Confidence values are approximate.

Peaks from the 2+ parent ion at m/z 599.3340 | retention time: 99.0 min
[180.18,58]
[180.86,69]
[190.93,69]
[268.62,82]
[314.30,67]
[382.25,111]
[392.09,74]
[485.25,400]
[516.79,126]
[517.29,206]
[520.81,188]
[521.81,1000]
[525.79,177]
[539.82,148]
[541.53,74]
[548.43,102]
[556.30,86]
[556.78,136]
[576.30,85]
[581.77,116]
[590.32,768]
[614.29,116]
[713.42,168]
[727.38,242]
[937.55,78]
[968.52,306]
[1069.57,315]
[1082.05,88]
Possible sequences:
#1 KTLQLEYRF (firm, 99%)
Mods: none; Monoisotopic mass: 1196.6554 Da; Precursor error: -1.6 ppm; Explained intensity: 45%; Bonds covered: 6 of 8; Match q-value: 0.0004; Protein: Copine-1 (CPNE1, Q99829); Residues: 60-68; Taxon: Homo sapiens
Ions assigned:
[180.18,58] "?"
[180.86,69] "?"
[190.93,69] "?"
[268.62,82] "?"
[314.30,67] "?"
[382.25,111] "?"
[392.09,74] "?"
[485.25,400] "y3"
[516.79,126] "b8 2+"
[517.29,206] "?"
[520.81,188] "?"
[521.81,1000] "?"
[525.79,177] "?"
[539.82,148] "?"
[541.53,74] "?"
[548.43,102] "?"
[556.30,86] "?"
[556.78,136] "?"
[576.30,85] "?"
[581.77,116] "?"
[590.32,768] "parent-H2O 2+"
[614.29,116] "y4"
[713.42,168] "b6"
[727.38,242] "y5"
[937.55,78] "?"
[968.52,306] "y7"
[1069.57,315] "y8"
[1082.05,88] "?"

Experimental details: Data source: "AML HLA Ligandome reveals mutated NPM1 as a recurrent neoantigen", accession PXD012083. Organism: Homo sapiens. Sample conditions: material: peripheral blood mononuclear cells; clinical group: acute myeloid leukemia; extract: HLA-bound peptides (immunoprecipitation). No digest: the peptides were measured without adding a protease. Note that fragmentation was by CID.